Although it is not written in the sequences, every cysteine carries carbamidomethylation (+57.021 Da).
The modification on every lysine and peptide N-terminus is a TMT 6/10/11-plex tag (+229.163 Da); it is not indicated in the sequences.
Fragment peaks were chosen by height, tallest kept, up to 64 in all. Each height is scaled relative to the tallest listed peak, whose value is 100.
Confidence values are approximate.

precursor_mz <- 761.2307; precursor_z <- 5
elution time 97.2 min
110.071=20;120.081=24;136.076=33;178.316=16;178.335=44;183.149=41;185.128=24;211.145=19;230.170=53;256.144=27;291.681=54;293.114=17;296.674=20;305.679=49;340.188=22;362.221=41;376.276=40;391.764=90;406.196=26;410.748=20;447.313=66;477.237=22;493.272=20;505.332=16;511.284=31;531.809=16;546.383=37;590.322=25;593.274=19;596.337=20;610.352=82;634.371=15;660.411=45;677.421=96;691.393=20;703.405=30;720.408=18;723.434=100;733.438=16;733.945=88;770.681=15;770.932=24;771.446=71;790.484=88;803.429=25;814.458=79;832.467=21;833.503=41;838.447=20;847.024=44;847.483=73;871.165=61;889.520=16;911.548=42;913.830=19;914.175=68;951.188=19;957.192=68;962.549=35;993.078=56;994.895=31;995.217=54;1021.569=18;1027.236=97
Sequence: GHSVLPLEEAVEGFKEQIQNQLDHLKR
Certainty: 90%
Molecular formula: C161[13C]12H280N43[15N]3O49
Calculated monoisotopic mass: 3801.1146 Da
Mass error: +0.7 ppm
Share of listed intensity explained: 49%
Bonds covered: 11 of 26
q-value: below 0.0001
Protein's organism: Homo sapiens
Neutral mass: 3801.117 Da
Stretches of unproven order: G1-S3, G13-D23, H24-R27
Peak labels: 723.434: b5 | 1027.236: y22+++ | 391.764: y4++ | 610.352: b4 | 814.458: y16+++ | 847.483: y17+++ | 771.446: y15+++ | 957.192: y20+++ | 914.175: y19+++ | 871.165: y18+++ | 230.170: cleaved tag | 305.679: b4++ | 362.221: b5++ | 183.149: int LP-CO | 511.284: b3 | 256.144: b3++ | 120.081: imm. F | 340.188: int PLE | 410.748: b6++ | 110.071: imm. H | 493.272: b3-H2O | 296.674: b4-H2O++ | 596.337: b9++ | 691.393: int EGFK | 211.145: int LP | 531.809: b8++ | 505.332: int FK

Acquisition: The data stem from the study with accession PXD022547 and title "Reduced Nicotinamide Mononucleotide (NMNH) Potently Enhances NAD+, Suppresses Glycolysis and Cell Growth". Organism of origin: Homo sapiens. Cleavage enzyme: trypsin. Recorded with HCD fragmentation (instrument: Orbitrap Fusion Lumos).